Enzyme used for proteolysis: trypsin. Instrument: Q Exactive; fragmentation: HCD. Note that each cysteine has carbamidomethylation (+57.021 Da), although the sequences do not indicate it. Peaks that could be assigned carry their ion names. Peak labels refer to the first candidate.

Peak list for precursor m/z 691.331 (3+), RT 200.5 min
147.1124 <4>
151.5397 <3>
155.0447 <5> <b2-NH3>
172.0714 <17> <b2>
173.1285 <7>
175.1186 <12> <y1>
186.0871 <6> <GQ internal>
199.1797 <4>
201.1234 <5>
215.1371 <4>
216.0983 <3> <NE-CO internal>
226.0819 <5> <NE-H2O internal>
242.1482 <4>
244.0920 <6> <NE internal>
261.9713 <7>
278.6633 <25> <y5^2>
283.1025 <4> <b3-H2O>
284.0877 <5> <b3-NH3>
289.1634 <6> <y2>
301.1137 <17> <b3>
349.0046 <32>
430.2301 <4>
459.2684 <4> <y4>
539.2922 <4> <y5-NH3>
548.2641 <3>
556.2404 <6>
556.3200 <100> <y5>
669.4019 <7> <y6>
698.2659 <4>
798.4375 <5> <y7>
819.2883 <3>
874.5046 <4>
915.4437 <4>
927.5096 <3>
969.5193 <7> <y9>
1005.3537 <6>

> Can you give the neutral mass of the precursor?
The expression (m/z − 1.00728) × 3 evaluates to 2070.971 Da.

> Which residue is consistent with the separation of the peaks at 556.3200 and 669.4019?
Spacing 113.0819 -> leucine or isoleucine (L/I), residue mass 113.0841.

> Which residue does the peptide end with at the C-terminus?
Arginine [R].

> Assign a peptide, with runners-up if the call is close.
GNEFGQVDQQGNELPGLNR
Conf.: 99%

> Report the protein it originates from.
Dynein heavy chain, cytosolic (TRIADDRAFT_24890, B3RXD8, Trichoplax adhaerens), residues 3912 to 3930.

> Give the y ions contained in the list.
y1, y2, y4, y5, y6, y7 and y9.

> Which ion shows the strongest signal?
mz=556.3200; ion=y5; description=the last 5 residues (PGLNR), charge 1+